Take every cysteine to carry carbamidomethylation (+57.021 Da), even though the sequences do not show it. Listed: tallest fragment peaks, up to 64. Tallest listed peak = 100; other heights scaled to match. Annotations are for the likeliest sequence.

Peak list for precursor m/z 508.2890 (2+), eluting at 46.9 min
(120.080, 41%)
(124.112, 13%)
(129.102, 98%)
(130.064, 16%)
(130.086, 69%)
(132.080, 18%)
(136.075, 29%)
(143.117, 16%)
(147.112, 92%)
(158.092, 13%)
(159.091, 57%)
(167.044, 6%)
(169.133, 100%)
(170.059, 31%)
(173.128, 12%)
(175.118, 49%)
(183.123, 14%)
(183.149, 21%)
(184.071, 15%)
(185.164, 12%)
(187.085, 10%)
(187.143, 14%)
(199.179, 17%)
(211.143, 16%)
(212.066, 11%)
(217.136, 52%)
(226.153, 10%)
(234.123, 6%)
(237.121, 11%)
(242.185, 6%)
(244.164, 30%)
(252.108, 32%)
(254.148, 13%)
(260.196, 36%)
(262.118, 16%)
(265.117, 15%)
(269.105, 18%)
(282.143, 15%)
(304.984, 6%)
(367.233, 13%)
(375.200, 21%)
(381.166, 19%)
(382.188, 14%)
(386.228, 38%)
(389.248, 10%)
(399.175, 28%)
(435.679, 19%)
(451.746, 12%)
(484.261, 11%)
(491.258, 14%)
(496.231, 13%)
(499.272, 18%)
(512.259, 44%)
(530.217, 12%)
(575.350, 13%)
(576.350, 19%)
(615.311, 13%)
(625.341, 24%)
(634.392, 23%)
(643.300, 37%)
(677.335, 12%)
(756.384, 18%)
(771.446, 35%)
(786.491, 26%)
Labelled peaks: 129.10 y1-H2O, 147.11 y1, 130.09 y1-NH3, 217.14 a2, 512.26 int(HNFI), 120.08 immonium F, 386.23 y6(2+), 643.30 b5, 260.20 y2, 771.45 y6, 399.18 int(HNF), 634.39 y5, 375.20 int(NFI), 756.38 b6, 382.19 b3, 496.23 b4, 451.75 y7(2+), 530.22 int(MHNF), 242.19 y2-H2O
Proposed peptide: LMHNFILK [very strong]
Modifications: none
Molecular formula: C48H78N12O10S
Calculated mass: 1014.5685 Da
Precursor error: -4.9 ppm
Intensity explained: 44%
Cleavages seen: 7 of 7
From protein: Dynein light chain roadblock-type 1 (Dynlrb1, P62627)
Location: 45-52
Taxon: Mus musculus
Measured neutral mass: 1014.563 Da
Termini: one end was not made by the enzyme
Residues whose order the peaks leave open: none

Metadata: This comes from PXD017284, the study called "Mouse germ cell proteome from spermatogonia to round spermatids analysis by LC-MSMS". Species: Mus musculus. Sample details: material: male germ cells; fraction: fraction 5. enzyme=trypsin. How were the spectra acquired? On Q Exactive HF, using HCD.